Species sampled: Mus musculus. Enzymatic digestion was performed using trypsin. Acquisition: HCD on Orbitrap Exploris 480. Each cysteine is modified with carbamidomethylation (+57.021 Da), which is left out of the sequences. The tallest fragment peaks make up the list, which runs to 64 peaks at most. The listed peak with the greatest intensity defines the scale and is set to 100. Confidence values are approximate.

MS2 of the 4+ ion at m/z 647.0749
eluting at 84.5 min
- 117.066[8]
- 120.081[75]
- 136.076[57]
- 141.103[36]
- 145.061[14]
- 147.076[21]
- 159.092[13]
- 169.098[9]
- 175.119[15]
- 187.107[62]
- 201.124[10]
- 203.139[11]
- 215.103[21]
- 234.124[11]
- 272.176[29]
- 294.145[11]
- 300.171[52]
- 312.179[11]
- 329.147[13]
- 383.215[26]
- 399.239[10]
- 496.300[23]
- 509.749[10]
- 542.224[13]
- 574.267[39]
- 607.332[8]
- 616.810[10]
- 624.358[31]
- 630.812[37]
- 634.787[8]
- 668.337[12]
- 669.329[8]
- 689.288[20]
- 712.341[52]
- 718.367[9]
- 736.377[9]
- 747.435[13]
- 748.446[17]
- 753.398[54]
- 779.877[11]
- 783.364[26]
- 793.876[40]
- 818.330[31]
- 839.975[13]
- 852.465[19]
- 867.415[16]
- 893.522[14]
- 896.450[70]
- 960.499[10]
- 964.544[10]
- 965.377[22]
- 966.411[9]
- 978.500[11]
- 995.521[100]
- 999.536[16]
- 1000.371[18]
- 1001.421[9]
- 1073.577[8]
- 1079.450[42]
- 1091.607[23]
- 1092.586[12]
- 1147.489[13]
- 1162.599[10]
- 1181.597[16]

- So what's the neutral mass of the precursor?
  2584.270 Da, found by subtracting 1.00728 from the m/z and multiplying the difference by 4.

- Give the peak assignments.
  - 175.119: y1
- 312.179: y2
- 383.215: y3
- 496.300: y4
- 624.358: y5
- 753.398: y6
- 852.465: y7
- 999.536: y8
- 1162.599: y9
- 145.061: b2
- 718.367: b7
- 509.749: b9++
- 574.267: b10++
- 630.812: b11++
- 712.341: b12++
- 793.876: b13++
- 867.415: b14++
- 607.332: y5-NH3
- 736.377: y6-NH3
- 117.066: a2
- 169.098: int(SV-H2O)
- 187.107: int(SV)
- 120.081: imm(F)
- 136.076: imm(Y)
- 159.092: imm(W)

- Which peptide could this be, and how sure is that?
  SGSVLHHWNEIYYFVEQLAHR (near certain)

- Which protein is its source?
  Anthrax toxin receptor 1 (Antxr1, Q9CZ52), residues 50 to 70.

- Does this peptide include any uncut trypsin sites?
  The peptide contains none.